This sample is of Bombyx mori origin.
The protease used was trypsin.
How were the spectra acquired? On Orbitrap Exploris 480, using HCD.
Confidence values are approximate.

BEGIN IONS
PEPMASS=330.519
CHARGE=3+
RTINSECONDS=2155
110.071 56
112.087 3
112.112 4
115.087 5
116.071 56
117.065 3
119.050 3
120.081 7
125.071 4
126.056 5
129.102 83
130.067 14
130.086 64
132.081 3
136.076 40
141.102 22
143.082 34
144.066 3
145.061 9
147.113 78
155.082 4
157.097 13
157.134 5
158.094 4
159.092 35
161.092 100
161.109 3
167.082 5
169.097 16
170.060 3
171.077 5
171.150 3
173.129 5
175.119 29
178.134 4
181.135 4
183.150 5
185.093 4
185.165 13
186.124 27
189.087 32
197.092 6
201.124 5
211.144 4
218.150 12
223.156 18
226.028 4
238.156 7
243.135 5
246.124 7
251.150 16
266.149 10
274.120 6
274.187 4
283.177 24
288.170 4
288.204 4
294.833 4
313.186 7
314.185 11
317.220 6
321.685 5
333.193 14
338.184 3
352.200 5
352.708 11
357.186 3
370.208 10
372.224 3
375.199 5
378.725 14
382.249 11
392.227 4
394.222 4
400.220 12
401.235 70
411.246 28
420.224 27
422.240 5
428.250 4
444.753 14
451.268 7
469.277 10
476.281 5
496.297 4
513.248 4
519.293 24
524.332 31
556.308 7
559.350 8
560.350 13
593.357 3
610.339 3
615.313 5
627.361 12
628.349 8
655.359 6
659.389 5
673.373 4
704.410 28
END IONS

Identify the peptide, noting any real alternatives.
- TSPK(cam)VSWK: 90%

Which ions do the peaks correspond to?
161.092 a2 | 129.102 y1-H2O | 147.113 y1 | 401.235 y6++ | 130.086 y1-NH3 | 159.092 imm. W | 189.087 b2 | 704.410 y5 | 420.224 y3 | 519.293 y4 | 444.753 y7++ | 333.193 y2 | 352.708 y5++ | 469.277 int. SPK(cam)V | 370.208 int. SPK(cam) | 655.359 int. PK(cam)VSW | 171.077 b2-H2O | 352.200 int. SPK(cam)-H2O | 392.227 y6-H2O++ | 372.224 int. K(cam)VS

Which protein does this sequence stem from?
30K protein 2 (101735447, E5EVW2), residues 140 to 147 (other genes whose proteins hold it: 3).

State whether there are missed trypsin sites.
Zero missed sites.

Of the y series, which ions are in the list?
y1, y2, y3, y4, y5, y6 and y7.